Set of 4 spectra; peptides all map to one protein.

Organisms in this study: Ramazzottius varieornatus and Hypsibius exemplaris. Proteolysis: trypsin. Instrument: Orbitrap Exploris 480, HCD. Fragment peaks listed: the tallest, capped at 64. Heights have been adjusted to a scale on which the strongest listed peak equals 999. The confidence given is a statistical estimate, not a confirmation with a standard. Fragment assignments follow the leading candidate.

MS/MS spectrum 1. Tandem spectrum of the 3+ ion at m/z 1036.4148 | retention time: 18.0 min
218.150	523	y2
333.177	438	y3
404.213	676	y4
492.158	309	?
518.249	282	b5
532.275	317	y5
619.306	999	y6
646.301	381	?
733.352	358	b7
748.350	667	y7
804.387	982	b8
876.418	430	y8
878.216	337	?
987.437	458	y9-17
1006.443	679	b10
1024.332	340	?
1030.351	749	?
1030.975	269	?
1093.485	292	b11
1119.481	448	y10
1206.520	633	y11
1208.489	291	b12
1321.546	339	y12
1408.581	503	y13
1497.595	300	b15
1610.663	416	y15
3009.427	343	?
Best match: KSSSQQSASDSDSSDSDSDSDQQESQADAK (99%)

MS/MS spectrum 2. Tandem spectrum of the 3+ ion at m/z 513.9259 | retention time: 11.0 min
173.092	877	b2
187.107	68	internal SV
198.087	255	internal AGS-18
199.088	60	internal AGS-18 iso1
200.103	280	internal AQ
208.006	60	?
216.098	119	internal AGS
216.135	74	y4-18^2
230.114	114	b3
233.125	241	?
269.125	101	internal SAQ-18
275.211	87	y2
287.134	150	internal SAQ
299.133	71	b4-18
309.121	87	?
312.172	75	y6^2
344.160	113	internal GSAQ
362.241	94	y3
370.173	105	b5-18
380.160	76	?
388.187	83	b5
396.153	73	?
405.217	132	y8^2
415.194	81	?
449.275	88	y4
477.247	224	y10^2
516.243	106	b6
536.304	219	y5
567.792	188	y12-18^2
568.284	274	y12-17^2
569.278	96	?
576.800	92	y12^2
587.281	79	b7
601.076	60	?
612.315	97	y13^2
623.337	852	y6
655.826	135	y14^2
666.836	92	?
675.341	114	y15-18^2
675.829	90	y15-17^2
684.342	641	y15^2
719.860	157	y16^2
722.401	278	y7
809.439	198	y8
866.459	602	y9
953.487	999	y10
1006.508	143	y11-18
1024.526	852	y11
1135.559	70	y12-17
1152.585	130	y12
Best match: TAGSAQASGSVSSSSKK (99%)

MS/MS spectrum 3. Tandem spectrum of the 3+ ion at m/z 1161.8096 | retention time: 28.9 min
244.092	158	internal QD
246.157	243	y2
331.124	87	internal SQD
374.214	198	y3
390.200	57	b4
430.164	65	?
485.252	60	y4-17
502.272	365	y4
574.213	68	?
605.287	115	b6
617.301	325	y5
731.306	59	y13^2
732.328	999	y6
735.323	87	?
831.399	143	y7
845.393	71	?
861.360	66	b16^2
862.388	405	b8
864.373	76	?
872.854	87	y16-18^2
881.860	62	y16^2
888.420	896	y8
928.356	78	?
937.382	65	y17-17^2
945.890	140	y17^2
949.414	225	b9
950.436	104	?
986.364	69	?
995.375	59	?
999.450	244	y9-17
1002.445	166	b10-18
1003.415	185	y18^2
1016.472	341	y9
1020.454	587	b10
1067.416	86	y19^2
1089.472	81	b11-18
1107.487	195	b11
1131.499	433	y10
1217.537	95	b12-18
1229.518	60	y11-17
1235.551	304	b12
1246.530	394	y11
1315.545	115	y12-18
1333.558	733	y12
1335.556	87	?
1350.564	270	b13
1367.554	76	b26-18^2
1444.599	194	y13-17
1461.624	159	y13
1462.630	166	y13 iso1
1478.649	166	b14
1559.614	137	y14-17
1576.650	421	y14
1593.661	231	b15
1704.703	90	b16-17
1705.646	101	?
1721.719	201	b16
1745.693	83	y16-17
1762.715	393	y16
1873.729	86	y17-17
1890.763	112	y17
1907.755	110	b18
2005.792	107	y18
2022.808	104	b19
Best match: KSSSSQEQSASQDQDQGEDQSDDQGVDDQQAR (99%)

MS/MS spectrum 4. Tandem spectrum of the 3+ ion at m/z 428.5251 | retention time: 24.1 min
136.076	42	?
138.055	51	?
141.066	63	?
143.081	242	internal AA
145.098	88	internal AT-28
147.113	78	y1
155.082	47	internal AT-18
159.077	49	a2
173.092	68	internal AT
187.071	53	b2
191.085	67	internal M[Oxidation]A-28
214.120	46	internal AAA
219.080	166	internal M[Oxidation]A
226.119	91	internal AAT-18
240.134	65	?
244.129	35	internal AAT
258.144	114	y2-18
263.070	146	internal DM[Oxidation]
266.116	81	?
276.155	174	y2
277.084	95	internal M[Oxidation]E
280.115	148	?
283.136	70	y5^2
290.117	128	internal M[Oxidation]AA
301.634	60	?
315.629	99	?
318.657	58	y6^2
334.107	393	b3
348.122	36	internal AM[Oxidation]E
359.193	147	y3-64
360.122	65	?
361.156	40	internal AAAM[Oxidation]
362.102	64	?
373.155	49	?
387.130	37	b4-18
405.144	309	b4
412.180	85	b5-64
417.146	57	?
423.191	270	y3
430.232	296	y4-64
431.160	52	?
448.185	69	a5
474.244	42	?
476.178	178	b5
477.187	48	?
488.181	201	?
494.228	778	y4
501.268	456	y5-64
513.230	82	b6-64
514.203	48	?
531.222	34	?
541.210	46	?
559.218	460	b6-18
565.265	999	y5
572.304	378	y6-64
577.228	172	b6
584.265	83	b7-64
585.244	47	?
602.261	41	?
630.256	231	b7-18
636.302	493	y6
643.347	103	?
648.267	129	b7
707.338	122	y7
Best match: ADM[Oxidation]AATAAAAM[Oxidation]EK (99%)

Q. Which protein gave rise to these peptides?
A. UPAR/Ly6 domain-containing protein (RvY_17108-1, A0A1D1W1V6, Ramazzottius varieornatus).

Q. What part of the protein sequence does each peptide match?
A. KSSSQQSASDSDSSDSDSDSDQQESQADAK (271-300), ADMAATAAAAMEK (391-403), KSSSSQEQSASQDQDQGEDQSDDQGVDDQQAR (426-457), TAGSAQASGSVSSSSKK (618-634).

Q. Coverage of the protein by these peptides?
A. 13% of the protein: 92 of 724 residues.